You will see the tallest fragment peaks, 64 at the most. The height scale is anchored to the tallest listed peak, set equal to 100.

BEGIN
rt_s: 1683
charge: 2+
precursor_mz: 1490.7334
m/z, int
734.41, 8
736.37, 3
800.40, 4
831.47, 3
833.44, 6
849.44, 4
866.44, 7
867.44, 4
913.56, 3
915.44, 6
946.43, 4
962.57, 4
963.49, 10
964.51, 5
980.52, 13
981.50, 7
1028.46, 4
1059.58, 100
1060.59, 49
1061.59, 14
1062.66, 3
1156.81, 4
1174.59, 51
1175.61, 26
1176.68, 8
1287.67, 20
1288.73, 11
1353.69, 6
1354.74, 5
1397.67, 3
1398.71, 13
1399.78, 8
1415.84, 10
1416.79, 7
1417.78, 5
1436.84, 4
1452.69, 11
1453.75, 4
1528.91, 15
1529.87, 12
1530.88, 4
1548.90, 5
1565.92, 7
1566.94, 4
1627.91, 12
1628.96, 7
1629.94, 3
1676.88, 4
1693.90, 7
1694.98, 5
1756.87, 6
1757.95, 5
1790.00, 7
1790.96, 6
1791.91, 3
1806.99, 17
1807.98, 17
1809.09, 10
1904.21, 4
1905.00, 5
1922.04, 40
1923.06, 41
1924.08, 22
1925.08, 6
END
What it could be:
* PGSSYFNLNPFEVLQIDPEVTDEEIK (very high)
Modified residues: none
Elemental formula: C135H202N30O46
Calculated monoisotopic mass: 2979.4389 Da
Mass error: +4.5 ppm
Share of listed intensity explained: 84%
Bonds covered: 11 of 25
From protein: DnaJ homolog subfamily C member 8 (DNAJC8, O75937)
Observed mass: 2979.452 Da
What each peak is:
ion	m/z
y_9	1059.58
y_10	1174.59
y_9 isotope	1060.59
b_17 isotope	1923.06
b_17	1922.04
y_10 isotope	1175.61
y_11	1287.67
b_16	1806.99
b_16 isotope	1807.98
y_13	1528.91
y_12-NH3	1398.71
b_9	980.52
y_13 isotope	1529.87
y_14	1627.91
y_11 isotope	1288.73
b_13	1452.69
b_9-NH3	963.49
y_12	1415.84
y_12-NH3 isotope	1399.78
y_6	734.41
y_12 isotope	1416.79
b_14	1565.92
b_16-NH3	1790.00
y_14 isotope	1628.96
b_9 isotope	981.50
b_15	1693.90
b_8	866.44
b_12	1353.69
y_7	833.44
b_16-NH3 isotope	1790.96
y_15	1756.87
b_14-NH3	1548.90
b_12 isotope	1354.74
b_9-NH3 isotope	964.51
y_15 isotope	1757.95
b_17-NH3	1905.00
b_15 isotope	1694.98
b_13 isotope	1453.75
b_14 isotope	1566.94
b_8-NH3	849.44
b_8 isotope	867.44
b_15-NH3	1676.88
y_12-H2O	1397.67
b_7-NH3	736.37

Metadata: The biological material was derived from Homo sapiens. Conditions of this sample: strain: HEK293T; material: cells, streptavidin pull-down of biotinylated proteins; treatment: biotin; dose: 50 µM biotin; time: 18 h biotin labelling; medium: DMEM with 10% fetal bovine serum. The protease here was trypsin. The mass spectrometer used was LTQ Orbitrap Velos, with CID as the fragmentation method. MS2 resolution: low (0.5 m/z tolerance).